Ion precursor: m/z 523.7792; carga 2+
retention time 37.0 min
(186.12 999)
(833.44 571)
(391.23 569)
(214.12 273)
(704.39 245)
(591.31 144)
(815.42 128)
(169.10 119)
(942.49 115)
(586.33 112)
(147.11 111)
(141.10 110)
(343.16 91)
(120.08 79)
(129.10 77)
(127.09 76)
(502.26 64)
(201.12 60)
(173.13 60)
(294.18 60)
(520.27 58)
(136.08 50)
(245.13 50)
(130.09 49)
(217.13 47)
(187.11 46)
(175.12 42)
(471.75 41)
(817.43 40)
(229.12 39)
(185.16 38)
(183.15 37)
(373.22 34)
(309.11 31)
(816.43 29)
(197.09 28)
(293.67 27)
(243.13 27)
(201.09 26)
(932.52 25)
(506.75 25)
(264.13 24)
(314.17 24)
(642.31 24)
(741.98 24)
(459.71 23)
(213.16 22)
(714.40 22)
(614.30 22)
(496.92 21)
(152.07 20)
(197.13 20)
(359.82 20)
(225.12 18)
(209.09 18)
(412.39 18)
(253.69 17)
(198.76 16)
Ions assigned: 147.11: y1 +K, 294.18: y2 +F, 391.23: y3 +P, 520.27: y4 +E, 591.31: y5 +A, 704.39: y6 +L, 833.44: y7 +E, 214.12: b2 +NV, 343.16: b3 +E, 129.10: y1-H2O, 130.09: y1-NH3, 373.22: y3-H2O, 502.26: y4-H2O, 815.42: y7-H2O, 197.09: b2-NH3, 186.12: a2, 201.09: internal AE, 201.12: internal VE-CO, 217.13: internal PF-CO, 225.12: internal EL-H2O, 229.12: internal VE, 243.13: internal EL, 245.13: internal PF, 314.17: internal ELA, 120.08: immonium F
Match: NVELAEPFK
Confidence in the match: firm, 99%
Modified residues: none
Elemental formula: C48H75N11O15
Calculated mass: 1045.5444 Da
Bond coverage: 7 of 8
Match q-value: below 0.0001
Measured neutral mass: 1045.544 Da
Order taken from the database: N1-V2

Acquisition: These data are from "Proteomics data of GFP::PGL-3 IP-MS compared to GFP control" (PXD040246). Sample origin: Caenorhabditis elegans. Embryo extracts incubated with GFP-Trap beads, washed, boiled in SDS buffer, SDS-PAGE and in-gel digestion; nanoLC (C18, 73-min gradient) on Orbitrap Exploris 480 with FAIMS Pro (CV -45/-65), DDA, label-free quantification. Conditions of this sample: material: embryos; treatment: heat stress (26 °C); extract: GFP-Trap immunoprecipitation. The digest was prepared with trypsin. The instrument in this experiment was Orbitrap Exploris 480; ions were fragmented by HCD.